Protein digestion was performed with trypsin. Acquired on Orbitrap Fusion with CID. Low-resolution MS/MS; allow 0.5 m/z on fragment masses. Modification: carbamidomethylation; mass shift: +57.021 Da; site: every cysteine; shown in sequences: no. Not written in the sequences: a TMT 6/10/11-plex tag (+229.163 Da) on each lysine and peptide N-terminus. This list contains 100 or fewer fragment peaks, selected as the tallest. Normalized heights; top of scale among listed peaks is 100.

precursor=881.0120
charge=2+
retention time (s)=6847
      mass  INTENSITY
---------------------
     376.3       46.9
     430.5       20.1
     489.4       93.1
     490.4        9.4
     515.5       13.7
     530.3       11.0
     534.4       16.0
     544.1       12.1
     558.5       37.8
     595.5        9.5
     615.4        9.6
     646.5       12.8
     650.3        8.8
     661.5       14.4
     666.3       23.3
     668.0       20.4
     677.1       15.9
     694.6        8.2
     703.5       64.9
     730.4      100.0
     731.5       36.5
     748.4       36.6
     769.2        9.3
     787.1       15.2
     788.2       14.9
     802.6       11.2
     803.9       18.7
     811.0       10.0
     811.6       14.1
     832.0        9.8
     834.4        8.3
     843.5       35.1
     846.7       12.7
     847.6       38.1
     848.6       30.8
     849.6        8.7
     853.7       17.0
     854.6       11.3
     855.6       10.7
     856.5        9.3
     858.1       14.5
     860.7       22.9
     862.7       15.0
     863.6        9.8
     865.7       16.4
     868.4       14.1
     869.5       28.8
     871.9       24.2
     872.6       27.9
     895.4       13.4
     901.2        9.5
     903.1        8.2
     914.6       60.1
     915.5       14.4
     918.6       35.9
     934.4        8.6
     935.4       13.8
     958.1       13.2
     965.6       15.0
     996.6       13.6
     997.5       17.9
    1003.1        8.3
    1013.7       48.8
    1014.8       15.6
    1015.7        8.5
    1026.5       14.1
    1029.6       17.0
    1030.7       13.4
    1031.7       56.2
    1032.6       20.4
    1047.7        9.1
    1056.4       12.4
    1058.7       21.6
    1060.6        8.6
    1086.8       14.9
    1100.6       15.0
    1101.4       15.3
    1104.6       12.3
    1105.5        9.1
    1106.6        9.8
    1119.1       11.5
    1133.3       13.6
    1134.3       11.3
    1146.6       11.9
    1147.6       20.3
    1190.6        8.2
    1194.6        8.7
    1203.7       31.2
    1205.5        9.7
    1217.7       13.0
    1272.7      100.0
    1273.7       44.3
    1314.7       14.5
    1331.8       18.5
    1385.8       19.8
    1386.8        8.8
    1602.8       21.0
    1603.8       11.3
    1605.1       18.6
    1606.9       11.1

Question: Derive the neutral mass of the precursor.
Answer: It comes to 1760.009 Da, via (m/z − 1.00728) × 2.

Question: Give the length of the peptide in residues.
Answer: Its length is 13 residues.

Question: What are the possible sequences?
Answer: SLQGDLAVSGDIK 0.99

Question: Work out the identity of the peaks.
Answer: 730.4 [b5], 1272.7 [b11], 489.4 [y2], 914.6 [b7], 1031.7 [y8], 1013.7 [b8], 376.3 [y1], 1273.7 [b11 M+1], 847.6 [y6], 558.5 [b3], 748.4 [y5], 731.5 [b5 M+1], 918.6 [y7], 843.5 [b6], 1203.7 [y10], 1032.6 [y8 M+1], 1385.8 [b12], 1331.8 [y11], 1014.8 [b8 M+1], 1100.6 [b9], 915.5 [b7 M+1], 661.5 [y4], 996.6 [b8-NH3], 1146.6 [y9], 530.3 [a3], 615.4 [b4], 490.4 [y2 M+1], 1386.8 [b12 M+1]

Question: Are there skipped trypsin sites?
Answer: No.